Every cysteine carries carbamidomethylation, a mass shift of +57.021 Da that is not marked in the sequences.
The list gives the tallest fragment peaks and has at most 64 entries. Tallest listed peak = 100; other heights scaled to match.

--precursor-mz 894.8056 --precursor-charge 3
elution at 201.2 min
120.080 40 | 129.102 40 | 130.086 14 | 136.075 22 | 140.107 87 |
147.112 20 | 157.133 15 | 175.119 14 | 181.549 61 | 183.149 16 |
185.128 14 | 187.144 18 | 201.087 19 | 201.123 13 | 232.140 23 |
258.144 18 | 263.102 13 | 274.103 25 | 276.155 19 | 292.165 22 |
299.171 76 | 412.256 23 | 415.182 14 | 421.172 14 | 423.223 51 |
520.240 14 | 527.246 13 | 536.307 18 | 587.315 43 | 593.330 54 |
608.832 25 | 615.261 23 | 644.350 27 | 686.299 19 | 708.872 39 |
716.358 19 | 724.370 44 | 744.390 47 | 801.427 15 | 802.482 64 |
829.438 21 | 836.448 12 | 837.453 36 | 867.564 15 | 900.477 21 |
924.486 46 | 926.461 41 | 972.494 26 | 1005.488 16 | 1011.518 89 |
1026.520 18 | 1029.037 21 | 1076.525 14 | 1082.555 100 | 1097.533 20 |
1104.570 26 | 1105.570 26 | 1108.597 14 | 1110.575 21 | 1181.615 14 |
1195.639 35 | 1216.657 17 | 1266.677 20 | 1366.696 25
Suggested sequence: GGK[+56.0262]IYKVPSTEAEALASSLMGLFEK - 85%
Modified residues: propionylation on K3
Bond coverage: 17 of 24
From protein: Rab GDP dissociation inhibitor beta (GDI2, P50395)
Measured neutral mass: 2681.395 Da
Residues the ladder does not order: G1-K3, Y5-V7, P8-E11
Identified fragments:
120.080 40 [imm F] | 129.102 40 [y1-H2O] | 130.086 14 [y1-NH3] | 136.075 22 [imm Y] | 140.107 87 [n/a] |
147.112 20 [y1] | 157.133 15 [internal AL-CO] | 175.119 14 [n/a] | 181.549 61 [n/a] | 183.149 16 [n/a] |
185.128 14 [internal AL] | 187.144 18 [n/a] | 201.087 19 [internal EA] | 201.123 13 [internal SL] | 232.140 23 [n/a] |
258.144 18 [y2-H2O] | 263.102 13 [n/a] | 274.103 25 [n/a] | 276.155 19 [y2] | 292.165 22 [internal YK] |
299.171 76 [b3] | 412.256 23 [b4] | 415.182 14 [internal PSTE] | 421.172 14 [n/a] | 423.223 51 [y3] |
520.240 14 [n/a] | 527.246 13 [n/a] | 536.307 18 [y4] | 587.315 43 [n/a] | 593.330 54 [y5] |
608.832 25 [b11^2] | 615.261 23 [internal PSTEAE] | 644.350 27 [b12^2] | 686.299 19 [n/a] | 708.872 39 [b13^2] |
716.358 19 [n/a] | 724.370 44 [y6] | 744.390 47 [b14^2] | 801.427 15 [n/a] | 802.482 64 [b7] |
829.438 21 [n/a] | 836.448 12 [b16^2] | 837.453 36 [y7] | 867.564 15 [n/a] | 900.477 21 [n/a] |
924.486 46 [y8] | 926.461 41 [n/a] | 972.494 26 [n/a] | 1005.488 16 [n/a] | 1011.518 89 [y9] |
1026.520 18 [n/a] | 1029.037 21 [n/a] | 1076.525 14 [n/a] | 1082.555 100 [y10] | 1097.533 20 [n/a] |
1104.570 26 [n/a] | 1105.570 26 [n/a] | 1108.597 14 [n/a] | 1110.575 21 [n/a] | 1181.615 14 [n/a] |
1195.639 35 [y11] | 1216.657 17 [b11] | 1266.677 20 [y12] | 1366.696 25 [n/a]

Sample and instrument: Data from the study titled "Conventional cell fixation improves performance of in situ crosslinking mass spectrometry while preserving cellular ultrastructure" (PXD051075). Organisms in this study: Escherichia coli and Homo sapiens. Recorded for this sample: strain: A549; material: cells; treatment: 4% formaldehyde fixation; dose: 1 mM labeling reagent; time: 30 min labeling; medium: Ham's F-12K with 10% FBS. Digestion: trypsin. Acquisition: HCD on Orbitrap Eclipse.